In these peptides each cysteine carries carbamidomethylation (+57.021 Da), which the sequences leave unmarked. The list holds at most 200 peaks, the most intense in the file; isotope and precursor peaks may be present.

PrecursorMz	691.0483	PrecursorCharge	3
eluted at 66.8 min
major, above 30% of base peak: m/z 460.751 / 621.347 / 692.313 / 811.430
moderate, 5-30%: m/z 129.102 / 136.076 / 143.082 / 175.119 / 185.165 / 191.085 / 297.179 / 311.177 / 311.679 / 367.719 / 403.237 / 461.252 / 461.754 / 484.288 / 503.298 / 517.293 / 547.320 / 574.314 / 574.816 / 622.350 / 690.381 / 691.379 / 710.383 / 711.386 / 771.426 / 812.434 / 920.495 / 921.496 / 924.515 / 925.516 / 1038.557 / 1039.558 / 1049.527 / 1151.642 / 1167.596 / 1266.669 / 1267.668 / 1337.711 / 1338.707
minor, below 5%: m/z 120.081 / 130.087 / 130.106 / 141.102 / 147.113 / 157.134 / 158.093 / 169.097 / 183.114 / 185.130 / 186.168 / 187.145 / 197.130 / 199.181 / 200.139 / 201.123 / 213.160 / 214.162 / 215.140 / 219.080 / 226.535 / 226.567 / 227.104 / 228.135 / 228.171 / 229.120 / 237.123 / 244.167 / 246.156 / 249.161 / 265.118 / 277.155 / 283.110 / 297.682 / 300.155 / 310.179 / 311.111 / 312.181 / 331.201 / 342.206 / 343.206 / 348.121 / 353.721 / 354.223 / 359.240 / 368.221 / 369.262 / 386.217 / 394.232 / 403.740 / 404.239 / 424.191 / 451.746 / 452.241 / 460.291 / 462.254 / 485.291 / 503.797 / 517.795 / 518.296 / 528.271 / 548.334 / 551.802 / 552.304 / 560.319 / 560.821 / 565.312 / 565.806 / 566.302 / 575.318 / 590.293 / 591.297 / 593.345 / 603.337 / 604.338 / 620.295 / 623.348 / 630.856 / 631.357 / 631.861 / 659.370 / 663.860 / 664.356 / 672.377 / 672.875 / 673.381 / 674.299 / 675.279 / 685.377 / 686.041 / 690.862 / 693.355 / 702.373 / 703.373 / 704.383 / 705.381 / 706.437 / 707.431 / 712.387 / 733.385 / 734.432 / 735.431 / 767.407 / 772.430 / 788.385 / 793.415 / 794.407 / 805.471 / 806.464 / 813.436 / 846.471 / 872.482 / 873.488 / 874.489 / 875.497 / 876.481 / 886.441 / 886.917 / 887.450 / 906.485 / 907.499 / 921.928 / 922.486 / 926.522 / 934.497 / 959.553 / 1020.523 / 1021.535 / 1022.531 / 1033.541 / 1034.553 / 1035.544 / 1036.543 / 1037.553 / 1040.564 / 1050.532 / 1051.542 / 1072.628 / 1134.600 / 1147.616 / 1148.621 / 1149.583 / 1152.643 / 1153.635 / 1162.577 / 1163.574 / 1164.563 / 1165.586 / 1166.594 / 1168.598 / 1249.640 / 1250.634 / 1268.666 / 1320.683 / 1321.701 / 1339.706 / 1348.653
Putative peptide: RIVDHIADINLTYSTIAR
Confidence in the match: almost certain, 99%
Modifications: none
Calculated mass: 2070.1222 Da
Intensity explained: 64%
Cleavages seen: 15 of 17
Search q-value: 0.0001
Protein: UDP-N-acetylglucosamine 2-epimerase (Ferpe_0106, H9U9S5)
Residues: 137-154
Precursor neutral mass: 2070.123 Da
What each peak is:
immonium Y 136.08
IA-28 internal 157.13
y1-17 158.09
y1 175.12
IA internal 185.13
IV-28 internal 185.17
LT-28 internal 187.15
LT-18 internal 197.13
IN-28 internal 200.14
DI-28 internal 201.12
IV internal 213.16
LT internal 215.14
IN internal 228.14
DI internal 229.12
TY-28 internal 237.12
y2 246.16
TY internal 265.12
IAD internal 300.16
b5^2+ 311.18
b5^2+ iso1 311.68
b5^2+ iso2 312.18
y3 359.24
b6^2+ 367.72
b6^2+ iso1 368.22
b3 369.26
b7-18^2+ 394.23
b7^2+ 403.24
b7^2+ iso1 403.74
b7^2+ iso2 404.24
b8-18^2+ 451.75
b8-17^2+ 452.24
y4 460.29
b8^2+ 460.75
b8^2+ iso1 461.25
b8^2+ iso2 461.75
b8^2+ iso3 462.25
b4 484.29
b4 iso1 485.29
b9^2+ 517.29
b9^2+ iso1 517.80
b9^2+ iso2 518.30
y5 547.32
b10-18^2+ 565.31
b10-17^2+ 565.81
b10^2+ 574.31
b10^2+ iso1 574.82
b10^2+ iso2 575.32
b5-18 603.34
b5 621.35
b5 iso1 622.35
b5 iso2 623.35
b11^2+ 630.86
b11^2+ iso1 631.36
b11^2+ iso2 631.86
b12-18^2+ 672.38
b12-18^2+ iso1 672.88
b12-18^2+ iso2 673.38
prec-17^3+ 685.38
y6-17 693.36
a6 706.44
y6 710.38
y6 iso1 711.39
y6 iso2 712.39
b6 734.43
b6 iso1 735.43
y7-18 793.42
y7-17 794.41
b7 805.47
y7 811.43
y7 iso1 812.43
y7 iso2 813.44
b8 920.50
b8 iso1 921.50
y8 924.52
y8 iso1 925.52
y8 iso2 926.52
y9-17 1021.54
y9-17 iso1 1022.53
y9 1038.56
y9 iso1 1039.56
y9 iso2 1040.56
b10 1147.62
b10 iso1 1148.62
y10 1151.64
y10 iso1 1152.64
y11-17 1249.64
y11-17 iso1 1250.63
y11 1266.67
y11 iso1 1267.67
y11 iso2 1268.67
y12-17 1320.68
y12 1337.71
y12 iso1 1338.71
y12 iso2 1339.71

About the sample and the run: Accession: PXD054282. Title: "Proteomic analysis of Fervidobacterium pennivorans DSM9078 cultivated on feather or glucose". The sample comes from Fervidobacterium pennivorans DSM 9078. Experimental condition: strain: DSM 9078; genome: CP003260. The proteins underwent trypsin digestion. Mass spectrometer: Orbitrap Exploris 480.